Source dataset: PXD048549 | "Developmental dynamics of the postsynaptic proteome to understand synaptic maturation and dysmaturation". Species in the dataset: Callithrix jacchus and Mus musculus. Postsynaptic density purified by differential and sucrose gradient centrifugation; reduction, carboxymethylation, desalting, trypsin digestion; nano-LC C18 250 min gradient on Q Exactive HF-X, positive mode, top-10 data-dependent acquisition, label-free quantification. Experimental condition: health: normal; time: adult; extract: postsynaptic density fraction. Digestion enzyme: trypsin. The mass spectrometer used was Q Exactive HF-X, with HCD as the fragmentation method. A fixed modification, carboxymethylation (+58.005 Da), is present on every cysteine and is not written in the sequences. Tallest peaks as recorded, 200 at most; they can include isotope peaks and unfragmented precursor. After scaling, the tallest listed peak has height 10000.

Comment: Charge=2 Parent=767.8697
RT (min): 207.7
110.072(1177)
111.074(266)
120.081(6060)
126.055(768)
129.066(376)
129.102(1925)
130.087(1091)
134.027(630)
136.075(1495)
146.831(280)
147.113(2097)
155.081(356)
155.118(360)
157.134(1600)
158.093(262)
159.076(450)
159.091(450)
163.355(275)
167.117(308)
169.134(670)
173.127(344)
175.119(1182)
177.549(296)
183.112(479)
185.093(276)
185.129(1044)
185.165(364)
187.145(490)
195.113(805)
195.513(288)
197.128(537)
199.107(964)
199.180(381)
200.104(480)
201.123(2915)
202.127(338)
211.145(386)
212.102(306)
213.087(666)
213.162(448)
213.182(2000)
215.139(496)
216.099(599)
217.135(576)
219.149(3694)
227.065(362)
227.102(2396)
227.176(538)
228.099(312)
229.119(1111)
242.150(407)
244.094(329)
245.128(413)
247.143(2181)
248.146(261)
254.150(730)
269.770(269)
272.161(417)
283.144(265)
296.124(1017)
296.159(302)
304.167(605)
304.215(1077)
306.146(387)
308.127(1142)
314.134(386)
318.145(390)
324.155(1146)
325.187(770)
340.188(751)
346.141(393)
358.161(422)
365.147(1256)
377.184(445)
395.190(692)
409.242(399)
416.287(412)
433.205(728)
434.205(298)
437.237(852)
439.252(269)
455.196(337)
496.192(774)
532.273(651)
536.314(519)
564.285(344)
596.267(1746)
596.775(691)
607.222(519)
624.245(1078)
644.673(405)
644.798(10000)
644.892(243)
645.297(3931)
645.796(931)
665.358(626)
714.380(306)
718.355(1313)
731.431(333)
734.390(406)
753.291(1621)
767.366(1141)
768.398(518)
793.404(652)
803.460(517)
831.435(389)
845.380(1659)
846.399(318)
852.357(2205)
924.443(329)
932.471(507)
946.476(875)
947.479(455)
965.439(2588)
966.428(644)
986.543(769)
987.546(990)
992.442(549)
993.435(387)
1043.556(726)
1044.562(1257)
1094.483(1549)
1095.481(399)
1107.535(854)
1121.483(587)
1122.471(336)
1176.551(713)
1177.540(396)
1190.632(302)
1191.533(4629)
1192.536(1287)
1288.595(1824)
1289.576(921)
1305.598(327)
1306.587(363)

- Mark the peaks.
  y1 +K at 147.11 | y2 +C at 308.13 | y3 +G at 365.15 | y4 +M at 496.19 | y5 +Q at 624.25 | y6 +E at 753.29 | y7 +V at 852.36 | y8 +I at 965.44 | y9 +E at 1094.48 | y10 +P at 1191.53 | y10(2+) at 596.27 | y11 +P at 1288.60 | y11(2+) at 644.80 | b2 +VF at 247.14 | y1-H2O at 129.10 | y1-NH3 at 130.09 | y5-NH3 at 607.22 | b6-H2O at 665.36 | a2 at 219.15 | int. PP-CO at 167.12 | int. PP at 195.11 | int. PE-CO at 199.11 | int. VE-CO at 201.12 | int. FP-CO at 217.14 | int. PE at 227.10 | int. VE at 229.12 | int. FP at 245.13 | int. PPE-H2O at 306.15 | int. PPE at 324.16 | int. PEI at 340.19 | int. PPEI at 437.24 | int. PEIV at 439.25 | Imm-F at 120.08 | int. VE-CO+i at 202.13 | b2+i at 248.15 | y11(2+)+i at 645.30 | y11(2+)+2i at 645.80 | y9+i at 1095.48 | y10+i at 1192.54

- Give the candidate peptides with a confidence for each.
    VFPPEIVEQMGCK | 0.99

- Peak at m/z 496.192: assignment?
  The ion y4 accounts for m/z 496.192: the last 4 residues (MGCK), charge 1+.

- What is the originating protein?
  Vesicle-fusing ATPase (Nsf, P46460, Mus musculus), residues 239 to 251; it is shared, with other genes numbering 1.